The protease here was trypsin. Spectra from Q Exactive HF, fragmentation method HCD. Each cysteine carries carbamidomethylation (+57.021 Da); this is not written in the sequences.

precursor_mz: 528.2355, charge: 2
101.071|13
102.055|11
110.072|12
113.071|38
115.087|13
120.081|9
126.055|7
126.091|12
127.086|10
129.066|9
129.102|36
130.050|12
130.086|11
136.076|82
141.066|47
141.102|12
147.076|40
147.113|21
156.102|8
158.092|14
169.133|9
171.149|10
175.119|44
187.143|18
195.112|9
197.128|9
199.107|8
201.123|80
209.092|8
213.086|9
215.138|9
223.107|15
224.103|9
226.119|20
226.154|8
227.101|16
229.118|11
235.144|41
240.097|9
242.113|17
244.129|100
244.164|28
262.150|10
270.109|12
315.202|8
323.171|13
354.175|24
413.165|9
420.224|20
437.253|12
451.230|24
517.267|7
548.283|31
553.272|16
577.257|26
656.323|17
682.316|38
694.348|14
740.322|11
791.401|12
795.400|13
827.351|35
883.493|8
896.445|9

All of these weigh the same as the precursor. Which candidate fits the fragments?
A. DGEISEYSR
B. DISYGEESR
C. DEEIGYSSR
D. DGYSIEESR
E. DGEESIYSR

It's B: DISYGEESR. Ion types: b and y; matched: 2 for A, 6 for B, 2 for C, 2 for D and 2 for E.

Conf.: 99%
Peak labels: 102.055 = E immonium, 136.076 = Y immonium, 158.092 = y1-NH3, 175.119 = y1, 201.123 = a2, 229.118 = b2, 262.150 = y2, 577.257 = y5, 740.322 = y6, 827.351 = y7